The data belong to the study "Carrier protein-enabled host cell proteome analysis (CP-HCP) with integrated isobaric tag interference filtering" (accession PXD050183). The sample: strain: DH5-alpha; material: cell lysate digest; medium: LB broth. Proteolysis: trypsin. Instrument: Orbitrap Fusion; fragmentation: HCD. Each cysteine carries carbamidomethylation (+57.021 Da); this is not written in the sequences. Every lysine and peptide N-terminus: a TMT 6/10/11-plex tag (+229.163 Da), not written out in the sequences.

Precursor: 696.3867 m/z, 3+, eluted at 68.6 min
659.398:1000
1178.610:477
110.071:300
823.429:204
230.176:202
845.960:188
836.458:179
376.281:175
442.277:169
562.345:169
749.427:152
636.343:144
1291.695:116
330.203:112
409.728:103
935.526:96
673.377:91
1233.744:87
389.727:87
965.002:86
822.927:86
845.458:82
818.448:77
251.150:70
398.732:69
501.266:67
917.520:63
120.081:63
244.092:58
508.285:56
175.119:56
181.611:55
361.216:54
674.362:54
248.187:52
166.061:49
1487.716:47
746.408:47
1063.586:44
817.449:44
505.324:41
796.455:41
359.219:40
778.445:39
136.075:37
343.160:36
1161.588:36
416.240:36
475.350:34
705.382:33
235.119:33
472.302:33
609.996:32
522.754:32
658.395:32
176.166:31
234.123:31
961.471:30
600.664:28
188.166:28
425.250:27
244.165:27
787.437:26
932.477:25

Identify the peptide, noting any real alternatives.
MFQLSVQDIHPGEK [99%]

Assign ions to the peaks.
H immonium (110.07), F immonium (120.08), HP internal (235.12), QD internal (244.09), IH internal (251.15), y_4++ (330.20), b_1 (361.22), y_1 (376.28), y_5-H2O++ (389.73), y_5++ (398.73), y_2 (505.32), b_2 (508.29), y_3 (562.35), b_3 (636.34), y_4 (659.40), b_4 (749.43), y_5-H2O (778.45), y_5 (796.46), b_5-H2O (818.45), b_5 (836.46), b_6-H2O (917.52), b_6 (935.53), b_7 (1063.59), b_8-NH3 (1161.59), b_8 (1178.61), b_9 (1291.70)

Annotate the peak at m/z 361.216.
The peak at m/z 361.216 comes from b_1, that is, the first residue (M), charge 1+.

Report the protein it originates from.
Multiphosphoryl transfer protein (fruB, P69812), residues 1 to 14.

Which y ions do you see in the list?
y1, y2, y3, y4 and y5.